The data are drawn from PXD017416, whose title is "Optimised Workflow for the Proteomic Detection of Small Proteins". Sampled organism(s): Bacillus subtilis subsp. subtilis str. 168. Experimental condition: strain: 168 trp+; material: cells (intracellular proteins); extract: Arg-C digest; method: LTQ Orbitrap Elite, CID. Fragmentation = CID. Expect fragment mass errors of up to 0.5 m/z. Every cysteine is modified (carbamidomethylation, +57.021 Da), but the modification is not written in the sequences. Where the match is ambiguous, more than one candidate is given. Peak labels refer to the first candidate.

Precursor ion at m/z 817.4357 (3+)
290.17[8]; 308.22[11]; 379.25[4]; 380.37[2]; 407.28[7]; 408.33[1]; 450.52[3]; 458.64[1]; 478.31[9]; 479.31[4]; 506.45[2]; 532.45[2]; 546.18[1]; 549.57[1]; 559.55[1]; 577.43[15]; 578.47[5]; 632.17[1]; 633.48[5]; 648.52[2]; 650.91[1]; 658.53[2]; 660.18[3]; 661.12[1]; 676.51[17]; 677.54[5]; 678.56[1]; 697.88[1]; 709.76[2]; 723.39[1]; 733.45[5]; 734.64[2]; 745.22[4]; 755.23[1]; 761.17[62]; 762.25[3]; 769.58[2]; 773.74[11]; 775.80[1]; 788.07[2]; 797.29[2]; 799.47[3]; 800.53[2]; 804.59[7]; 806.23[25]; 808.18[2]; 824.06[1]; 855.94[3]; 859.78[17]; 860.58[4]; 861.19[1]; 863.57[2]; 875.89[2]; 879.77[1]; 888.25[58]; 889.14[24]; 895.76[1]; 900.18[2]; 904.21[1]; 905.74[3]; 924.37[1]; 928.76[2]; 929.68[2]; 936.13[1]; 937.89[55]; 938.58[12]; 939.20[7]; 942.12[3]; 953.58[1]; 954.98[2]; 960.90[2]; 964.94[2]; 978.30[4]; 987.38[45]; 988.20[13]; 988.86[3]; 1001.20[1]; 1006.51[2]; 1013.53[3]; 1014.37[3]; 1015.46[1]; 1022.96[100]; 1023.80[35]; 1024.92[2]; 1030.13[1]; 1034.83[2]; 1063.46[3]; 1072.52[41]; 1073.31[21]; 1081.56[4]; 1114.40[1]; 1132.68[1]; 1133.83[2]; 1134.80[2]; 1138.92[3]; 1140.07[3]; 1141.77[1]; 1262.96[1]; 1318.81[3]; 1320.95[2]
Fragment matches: 308.22: b3+; 379.25: a4+; 407.28: b4+; 408.33: b4+ isotope; 478.31: b5+; 577.43: b6+; 578.47: b6+ isotope; 633.48: y5+; 676.51: b7+; 677.54: b7+ isotope; 733.45: b8+; 734.64: b8+ isotope; 745.22: y13++; 761.17: y22+++; 773.74: y14++; 804.59: b9+; 859.78: y16++; 888.25: y17++; 937.89: y18++; 987.38: y19++; 1022.96: y20++; 1072.52: y21++; 1318.81: y11+
Candidates, best first:
1. GLHVAVVGATGAVGQQMLKTLEDR (confidence 0.99)
Calculated monoisotopic mass: 2449.3111 Da
Error: -10.5 ppm
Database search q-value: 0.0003
Protein: Aspartate-semialdehyde dehydrogenase (asd, Q04797)
Position in protein: 4-27
Order not shown by the fragments: G1-L2, A12-V13, G14-K19, T20-R24